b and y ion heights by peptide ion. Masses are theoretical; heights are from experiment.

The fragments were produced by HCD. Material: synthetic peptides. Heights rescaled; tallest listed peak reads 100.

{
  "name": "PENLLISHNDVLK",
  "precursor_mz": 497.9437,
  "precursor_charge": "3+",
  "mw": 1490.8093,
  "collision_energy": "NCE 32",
  "masses": [147.113,227.103,260.197,341.146,359.265,363.201,406.717,454.230,463.259,474.292,519.801,567.283,576.343,588.335,616.817,633.364,697.886,725.394,767.430,812.426,925.510,1038.594,1133.559,1232.627],
  "heights": [79.0,56.0,26.0,42.0,14.0,16.0,25.0,54.0,13.0,6.0,9.0,100.0,7.0,33.0,8.0,26.0,23.0,31.0,7.0,77.0,44.0,16.0,6.0,4.0],
  "label": ["y(1)","b(2)","y(2)","b(3)","y(3)","y(6)^2","y(7)^2","b(4)","y(8)^2","y(4)","y(9)^2","b(10)^2","y(10)^2","y(5)","b(11)^2","y(11)^2","y(12)^2","y(6)","b(7)","y(7)","y(8)","y(9)","b(10)","b(11)"]
}

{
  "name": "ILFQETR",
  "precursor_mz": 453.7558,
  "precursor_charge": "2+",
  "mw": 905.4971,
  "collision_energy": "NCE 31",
  "masses": [175.119,227.175,276.167,340.672,405.209,533.268,680.336,793.420],
  "heights": [6.0,16.0,14.0,4.0,9.0,23.0,100.0,28.0],
  "label": ["y(1)","b(2)","y(2)","y(5)^2","y(3)","y(4)","y(5)","y(6)"]
}

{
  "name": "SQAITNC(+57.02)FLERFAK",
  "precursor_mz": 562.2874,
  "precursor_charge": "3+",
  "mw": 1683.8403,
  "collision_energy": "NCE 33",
  "masses": [147.113,216.098,218.150,261.163,287.135,365.218,400.219,521.319,535.776,592.798,643.322,650.362,699.864,735.382,763.446,910.515,1070.545,1184.588,1285.636],
  "heights": [20.0,94.0,9.0,2.0,29.0,5.0,4.0,14.0,14.0,26.0,87.0,19.0,39.0,100.0,26.0,25.0,17.0,14.0,19.0],
  "label": ["y(1)","b(2)","y(2)","y(4)^2","b(3)","y(3)","b(4)","y(4)","y(8)^2","y(9)^2","y(10)^2","y(5)","y(11)^2","y(12)^2","y(6)","y(7)","y(8)","y(9)","y(10)"]
}

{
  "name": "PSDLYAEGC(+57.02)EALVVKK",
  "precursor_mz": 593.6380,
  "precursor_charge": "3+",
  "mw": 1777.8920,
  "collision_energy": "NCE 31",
  "masses": [147.113,185.092,237.176,275.208,293.718,300.119,329.237,374.276,393.758,413.203,473.345,473.773,502.284,566.805,576.266,586.429,602.324,647.304,657.466,683.855,740.397,776.346,786.508,797.911,841.427,946.539,993.398,1003.560,1122.441,1132.603,1193.478,1203.640,1306.562,1366.703],
  "heights": [79.0,47.0,2.0,80.0,7.0,100.0,9.0,68.0,5.0,66.0,64.0,22.0,44.0,17.0,75.0,50.0,27.0,56.0,50.0,36.0,11.0,20.0,46.0,11.0,26.0,16.0,5.0,42.0,8.0,20.0,10.0,19.0,3.0,4.0],
  "label": ["y(1)","b(2)","y(4)^2","y(2)","y(5)^2","b(3)","y(6)^2","y(3)","y(7)^2","b(4)","y(4)","y(8)^2","y(9)^2","y(10)^2","b(5)","y(5)","y(11)^2","b(6)","y(6)","y(12)^2","y(13)^2","b(7)","y(7)","y(14)^2","y(15)^2","y(8)","b(9)","y(9)","b(10)","y(10)","b(11)","y(11)","b(12)","y(12)"]
}

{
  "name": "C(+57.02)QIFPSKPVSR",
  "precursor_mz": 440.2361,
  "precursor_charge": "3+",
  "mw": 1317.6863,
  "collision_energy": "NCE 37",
  "masses": [175.119,229.640,262.151,289.096,293.687,361.219,385.730,402.181,458.272,459.264,586.367,673.399,770.452,917.520],
  "heights": [28.0,11.0,10.0,32.0,3.0,17.0,16.0,21.0,100.0,22.0,11.0,25.0,28.0,3.0],
  "label": ["y(1)","y(4)^2","y(2)","b(2)","y(5)^2","y(3)","y(7)^2","b(3)","y(4)","y(8)^2","y(5)","y(6)","y(7)","y(8)"]
}

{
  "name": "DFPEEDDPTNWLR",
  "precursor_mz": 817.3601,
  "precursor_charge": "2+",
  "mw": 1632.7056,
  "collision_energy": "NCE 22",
  "masses": [175.119,263.103,288.203,474.282,618.241,686.312,759.847,786.426,848.294,901.453,1016.480,1145.522,1274.565,1371.618],
  "heights": [2.0,2.0,1.0,1.0,2.0,100.0,2.0,7.0,1.0,3.0,4.0,3.0,2.0,5.0],
  "label": ["y(1)","b(2)","y(2)","y(3)","b(5)","y(11)^2","y(12)^2","y(6)","b(7)","y(7)","y(8)","y(9)","y(10)","y(11)"]
}

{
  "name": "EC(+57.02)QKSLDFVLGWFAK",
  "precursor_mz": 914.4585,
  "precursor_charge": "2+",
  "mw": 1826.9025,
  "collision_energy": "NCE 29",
  "masses": [147.113,218.150,290.081,365.218,418.139,546.234,551.298,554.261,608.319,610.803,633.266,639.313,705.893,721.403,732.353,746.350,769.922,805.887,820.472,841.406,849.937,861.377,967.540,1008.445,1082.567,1107.514,1195.651,1220.598,1277.620,1282.683,1410.778,1463.699,1538.837,1610.767,1681.804],
  "heights": [25.0,43.0,37.0,71.0,16.0,8.0,22.0,4.0,73.0,3.0,15.0,5.0,14.0,56.0,7.0,11.0,12.0,2.0,22.0,4.0,19.0,17.0,44.0,6.0,43.0,11.0,36.0,10.0,16.0,100.0,27.0,7.0,8.0,5.0,2.0],
  "label": ["y(1)","y(2)","b(2)","y(3)","b(3)","b(4)","y(4)","b(9)^2","y(5)","b(10)^2","b(5)","b(11)^2","y(12)^2","y(6)","b(12)^2","b(6)","y(13)^2","b(13)^2","y(7)","b(14)^2","y(14)^2","b(7)","y(8)","b(8)","y(9)","b(9)","y(10)","b(10)","b(11)","y(11)","y(12)","b(12)","y(13)","b(13)","b(14)"]
}

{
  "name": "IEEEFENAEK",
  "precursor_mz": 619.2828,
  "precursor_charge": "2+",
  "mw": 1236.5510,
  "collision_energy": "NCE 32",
  "masses": [147.113,243.134,276.155,347.193,369.177,372.177,461.235,501.219,590.278,737.346,866.389,995.432,1124.474],
  "heights": [10.0,72.0,7.0,12.0,3.0,11.0,27.0,3.0,23.0,41.0,32.0,100.0,51.0],
  "label": ["y(1)","b(2)","y(2)","y(3)","y(6)^2","b(3)","y(4)","b(4)","y(5)","y(6)","y(7)","y(8)","y(9)"]
}

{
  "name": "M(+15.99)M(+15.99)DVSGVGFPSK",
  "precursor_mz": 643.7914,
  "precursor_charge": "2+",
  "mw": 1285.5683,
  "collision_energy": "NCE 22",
  "masses": [147.113,234.145,295.078,331.198,410.105,478.266,509.173,535.287,570.274,596.205,634.356,653.227,691.377,752.295,778.409,809.317,877.478,956.385,992.505,1139.540,1140.470],
  "heights": [4.0,5.0,24.0,100.0,14.0,8.0,31.0,36.0,1.0,10.0,5.0,3.0,19.0,15.0,57.0,7.0,16.0,39.0,38.0,4.0,2.0],
  "label": ["y(1)","y(2)","b(2)","y(3)","b(3)","y(4)","b(4)","y(5)","y(11)^2","b(5)","y(6)","b(6)","y(7)","b(7)","y(8)","b(8)","y(9)","b(9)","y(10)","y(11)","b(11)"]
}

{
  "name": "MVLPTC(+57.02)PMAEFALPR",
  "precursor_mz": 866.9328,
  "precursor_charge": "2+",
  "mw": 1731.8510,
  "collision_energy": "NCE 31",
  "masses": [175.119,231.116,272.172,344.200,385.256,456.293,516.271,596.286,603.361,646.810,695.336,732.404,751.878,803.441,934.482,1031.534,1191.565,1292.613,1389.665,1502.749],
  "heights": [2.0,54.0,15.0,6.0,5.0,4.0,9.0,18.0,13.0,1.0,28.0,11.0,10.0,13.0,7.0,100.0,20.0,16.0,68.0,4.0],
  "label": ["y(1)","b(2)","y(2)","b(3)","y(3)","y(4)","y(9)^2","y(10)^2","y(5)","y(11)^2","y(12)^2","y(6)","y(13)^2","y(7)","y(8)","y(9)","y(10)","y(11)","y(12)","y(13)"]
}